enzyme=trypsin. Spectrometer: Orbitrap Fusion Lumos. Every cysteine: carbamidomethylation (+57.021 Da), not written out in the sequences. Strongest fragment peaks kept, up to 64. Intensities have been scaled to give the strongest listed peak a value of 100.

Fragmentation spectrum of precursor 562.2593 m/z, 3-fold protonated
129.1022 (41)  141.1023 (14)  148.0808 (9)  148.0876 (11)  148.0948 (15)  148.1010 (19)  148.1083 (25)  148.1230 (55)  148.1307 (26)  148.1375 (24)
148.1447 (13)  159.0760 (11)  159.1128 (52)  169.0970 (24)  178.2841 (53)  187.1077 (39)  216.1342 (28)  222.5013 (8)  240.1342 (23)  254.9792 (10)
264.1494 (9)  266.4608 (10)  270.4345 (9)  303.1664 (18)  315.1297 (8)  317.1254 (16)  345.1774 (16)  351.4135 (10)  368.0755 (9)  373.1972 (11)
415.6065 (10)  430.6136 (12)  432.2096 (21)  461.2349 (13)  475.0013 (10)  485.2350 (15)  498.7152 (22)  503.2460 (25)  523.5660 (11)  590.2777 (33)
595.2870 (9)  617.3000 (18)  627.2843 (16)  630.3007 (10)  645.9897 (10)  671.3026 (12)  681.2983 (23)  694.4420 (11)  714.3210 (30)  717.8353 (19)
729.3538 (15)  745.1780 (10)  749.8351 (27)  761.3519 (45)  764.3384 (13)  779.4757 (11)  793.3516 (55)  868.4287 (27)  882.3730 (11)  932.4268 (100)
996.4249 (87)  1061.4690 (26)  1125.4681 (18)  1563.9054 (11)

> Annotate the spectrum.
159.1128	a(2)
169.0970	b(2)-H2O
187.1077	b(2)
240.1342	b(3)-H2O
303.1664	int SSK
345.1774	b(4)
432.2096	b(5)
498.7152	y(9)^2
595.2870	y(11)-CH4SO^2
617.3000	y(6)-CH4SO
627.2843	y(11)^2
681.2983	y(6)
714.3210	y(13)^2
717.8353	y(14)-CH4SO^2
749.8351	y(14)^2
761.3519	y(15)-CH4SO^2
764.3384	y(7)-CH4SO
793.3516	y(15)^2
932.4268	y(9)-CH4SO
996.4249	y(9)
1061.4690	y(10)-CH4SO
1125.4681	y(10)

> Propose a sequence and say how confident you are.
VSASSKEPAM[+15.9949]SM[+15.9949]NSAR
Confidence in the match: 99%